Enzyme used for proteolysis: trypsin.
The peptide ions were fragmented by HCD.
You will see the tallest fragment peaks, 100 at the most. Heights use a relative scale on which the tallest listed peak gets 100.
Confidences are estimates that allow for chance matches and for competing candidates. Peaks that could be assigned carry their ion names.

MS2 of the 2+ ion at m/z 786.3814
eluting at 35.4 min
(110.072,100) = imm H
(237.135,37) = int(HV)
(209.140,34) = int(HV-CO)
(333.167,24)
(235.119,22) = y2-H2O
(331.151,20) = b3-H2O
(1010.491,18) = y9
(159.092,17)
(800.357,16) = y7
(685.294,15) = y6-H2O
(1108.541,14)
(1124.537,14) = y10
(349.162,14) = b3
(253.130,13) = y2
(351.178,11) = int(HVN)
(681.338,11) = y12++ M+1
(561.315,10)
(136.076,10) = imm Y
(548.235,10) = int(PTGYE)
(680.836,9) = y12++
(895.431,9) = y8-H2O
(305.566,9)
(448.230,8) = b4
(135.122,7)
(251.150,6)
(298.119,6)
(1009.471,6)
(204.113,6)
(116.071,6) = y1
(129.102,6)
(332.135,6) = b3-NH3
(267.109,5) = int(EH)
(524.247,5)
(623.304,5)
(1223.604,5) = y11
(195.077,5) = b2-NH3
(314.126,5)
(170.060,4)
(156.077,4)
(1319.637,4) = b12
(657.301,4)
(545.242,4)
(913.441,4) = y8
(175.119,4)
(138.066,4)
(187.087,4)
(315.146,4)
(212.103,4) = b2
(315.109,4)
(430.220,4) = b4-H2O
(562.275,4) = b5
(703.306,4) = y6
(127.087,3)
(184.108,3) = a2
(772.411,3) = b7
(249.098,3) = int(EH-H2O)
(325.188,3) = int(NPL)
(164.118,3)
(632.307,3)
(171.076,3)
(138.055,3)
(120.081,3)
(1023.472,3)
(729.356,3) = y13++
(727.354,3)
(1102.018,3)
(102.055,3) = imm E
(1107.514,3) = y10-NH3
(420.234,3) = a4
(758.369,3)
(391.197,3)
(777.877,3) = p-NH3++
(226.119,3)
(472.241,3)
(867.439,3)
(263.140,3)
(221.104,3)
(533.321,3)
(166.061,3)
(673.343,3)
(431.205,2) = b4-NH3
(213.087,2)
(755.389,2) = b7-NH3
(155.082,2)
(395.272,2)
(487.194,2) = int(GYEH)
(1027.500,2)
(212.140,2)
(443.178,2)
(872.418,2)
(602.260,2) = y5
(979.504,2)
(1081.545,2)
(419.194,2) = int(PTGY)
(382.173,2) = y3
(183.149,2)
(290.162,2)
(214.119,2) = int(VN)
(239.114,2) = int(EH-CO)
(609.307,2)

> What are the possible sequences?
NPHVNPLPTGYEHP
Reliability: 99%

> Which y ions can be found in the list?
y1, y2, y3, y5, y6, y7, y8, y9, y10, y11, y12 and y13.

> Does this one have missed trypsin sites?
None present.

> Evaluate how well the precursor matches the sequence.
Compared with the calculated m/z (786.3837), the error amounts to -2.9 ppm.

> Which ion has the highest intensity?
The annotation at m/z 110.072 is imm H, which stands for the immonium ion of histidine.